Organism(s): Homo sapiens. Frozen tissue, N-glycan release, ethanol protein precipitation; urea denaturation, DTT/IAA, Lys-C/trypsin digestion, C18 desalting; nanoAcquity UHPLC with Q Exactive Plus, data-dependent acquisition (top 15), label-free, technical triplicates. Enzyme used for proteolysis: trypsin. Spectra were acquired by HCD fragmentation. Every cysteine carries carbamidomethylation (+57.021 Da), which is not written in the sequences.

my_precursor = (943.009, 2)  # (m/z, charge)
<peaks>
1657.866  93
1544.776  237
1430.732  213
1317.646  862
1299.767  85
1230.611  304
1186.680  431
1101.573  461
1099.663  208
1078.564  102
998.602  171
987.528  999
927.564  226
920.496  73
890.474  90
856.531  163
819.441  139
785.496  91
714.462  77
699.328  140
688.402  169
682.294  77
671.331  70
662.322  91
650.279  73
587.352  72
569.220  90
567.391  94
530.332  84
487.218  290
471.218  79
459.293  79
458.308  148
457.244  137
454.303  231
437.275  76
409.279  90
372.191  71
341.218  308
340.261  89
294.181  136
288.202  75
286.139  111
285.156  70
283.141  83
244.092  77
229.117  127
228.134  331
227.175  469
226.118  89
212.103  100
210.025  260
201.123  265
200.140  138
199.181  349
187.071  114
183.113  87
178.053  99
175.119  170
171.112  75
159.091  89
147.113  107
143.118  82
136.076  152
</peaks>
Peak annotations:
* 175.119 = y1 +R
* 288.202 = y2 +L
* 458.308 = y4 +GL
* 587.352 = y5 +E
* 688.402 = y6 +T
* 819.441 = y7 +M
* 890.474 = y8 +A
* 987.528 = y9 +P
* 1101.573 = y10 +N
* 1230.611 = y11 +E
* 1317.646 = y12 +S
* 1430.732 = y13 +L
* 1544.776 = y14 +N
* 1657.866 = y15 +L
* 227.175 = b2 +LL
* 340.261 = b3 +L
* 454.303 = b4 +N
* 567.391 = b5 +L
* 437.275 = b4-NH3
* 199.181 = a2
* 143.118 = internal-GL-CO
* 171.112 = internal-GL
* 183.113 = internal-LS-H2O
* 187.071 = internal-EG
* 200.140 = internal-LN-CO
* 201.123 = internal-LS
* 212.103 = internal-NP
* 228.134 = internal-LN
* 244.092 = internal-EN
* 283.141 = internal-NPA
* 341.218 = internal-LLN
Best match: LLLNLSENPAMTEGLLR selected as M+1, 90%
Calculated monoisotopic mass: 1883.0186 Da
Intensity explained: 62%
Protein: Armadillo repeat-containing protein 10 (ARMC10, Q8N2F6)
Residues: 241-257
Organism: Homo sapiens
Observed mass: 1884.003 Da (M+1 peak)
Order not shown by the fragments: G14-L15